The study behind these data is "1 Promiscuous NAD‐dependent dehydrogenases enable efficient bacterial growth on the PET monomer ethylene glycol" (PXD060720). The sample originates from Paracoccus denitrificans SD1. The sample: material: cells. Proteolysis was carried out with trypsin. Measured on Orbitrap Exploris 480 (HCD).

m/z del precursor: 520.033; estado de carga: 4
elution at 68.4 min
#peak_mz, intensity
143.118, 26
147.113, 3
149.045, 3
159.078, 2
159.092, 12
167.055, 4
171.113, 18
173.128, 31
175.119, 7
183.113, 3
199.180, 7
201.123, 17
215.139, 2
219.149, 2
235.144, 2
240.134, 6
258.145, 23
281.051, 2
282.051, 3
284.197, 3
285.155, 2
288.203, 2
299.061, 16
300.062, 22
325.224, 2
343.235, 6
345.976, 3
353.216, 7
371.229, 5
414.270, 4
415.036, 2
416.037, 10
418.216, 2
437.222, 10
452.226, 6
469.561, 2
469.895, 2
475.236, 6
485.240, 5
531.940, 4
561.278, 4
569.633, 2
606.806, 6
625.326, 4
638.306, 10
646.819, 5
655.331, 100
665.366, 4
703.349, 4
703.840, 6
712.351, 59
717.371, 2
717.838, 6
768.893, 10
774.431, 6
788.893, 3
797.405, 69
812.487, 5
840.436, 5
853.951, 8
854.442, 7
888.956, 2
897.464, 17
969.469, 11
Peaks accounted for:
mz,ion
175.12,y1+
452.23,y4+
638.31,y5+
969.47,y8+
485.24,y8++
606.81,y10++
655.33,y11++
437.22,y11+++
712.35,y12++
475.24,y12+++
768.89,y13++
797.41,y14++
531.94,y14+++
853.95,y15++
569.63,y15+++
897.46,y16++
171.11,b2+
284.20,b3+
371.23,b4+
646.82,y11-NH3++
703.35,y12-H2O++
703.84,y12-NH3++
788.89,y14-NH3++
888.96,y16-NH3++
353.22,b4-H2O+
143.12,a2+
343.24,a4+
173.13,int. IS-CO
183.11,int. IS-H2O
201.12,int. IS
240.13,int. GIS-H2O
258.15,int. GIS
285.16,int. GLN
159.09,immonium W
Candidates:
1) LGISLGLNPSRPPHWGGYR, probability 0.99
Mods: none
Calculated monoisotopic mass: 2076.1017 Da